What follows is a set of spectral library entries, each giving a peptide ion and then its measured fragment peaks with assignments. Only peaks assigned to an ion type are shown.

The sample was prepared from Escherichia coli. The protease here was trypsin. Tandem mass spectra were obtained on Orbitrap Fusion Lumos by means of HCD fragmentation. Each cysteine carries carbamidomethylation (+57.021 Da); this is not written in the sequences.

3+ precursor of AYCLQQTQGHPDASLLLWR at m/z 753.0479
207.113 = 47 = a2
235.108 = 25 = b2
395.139 = 52 = b3
632.845 = 19 = y11++
675.013 = 65 = y17+++
696.875 = 16 = y12++
729.368 = 23 = y18+++
747.400 = 47 = y13++
802.422 = 13 = y14-H2O++
802.918 = 24 = y14-NH3++
811.428 = 46 = y14++
858.522 = 11 = y7
866.452 = 19 = y15-H2O++
866.947 = 52 = y15-NH3++
875.457 = 84 = y15++
932.000 = 100 = y16++
1012.016 = 99 = y17++
1070.602 = 71 = y9
1264.682 = 11 = y11
ID confidence: very high, 99%

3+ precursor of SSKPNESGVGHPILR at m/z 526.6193
175.119 = 8 = y1
285.157 = 8 = b3-H2O
468.599 = 20 = y13+++
498.341 = 48 = y4
520.616 = 11 = parent-H2O+++
540.758 = 11 = b11++
638.346 = 100 = y12++
692.422 = 15 = y6
787.359 = 9 = b8
848.509 = 8 = y8
935.546 = 9 = y9
943.449 = 8 = b10
ID confidence: very high, 99%

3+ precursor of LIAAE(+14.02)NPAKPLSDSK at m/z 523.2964
199.181 = 32 = a2
227.176 = 16 = b2
234.146 = 5 = y2
258.109 = 1 = internal E(+14.02)N
286.141 = 2 = internal AAE(+14.02)
297.193 = 1 = internal PAK
298.213 = 1 = b3
400.184 = 1 = internal AAE(+14.02)N
471.768 = 2 = y9++
528.790 = 2 = y10++
591.312 = 1 = y11-H2O++
600.319 = 4 = y11++
635.838 = 8 = y12++
646.343 = 7 = y6
662.352 = 2 = y13-H2O++
671.356 = 100 = y13++
727.899 = 7 = y14++
942.528 = 9 = y9
1056.571 = 2 = y10
ID confidence: high, 90%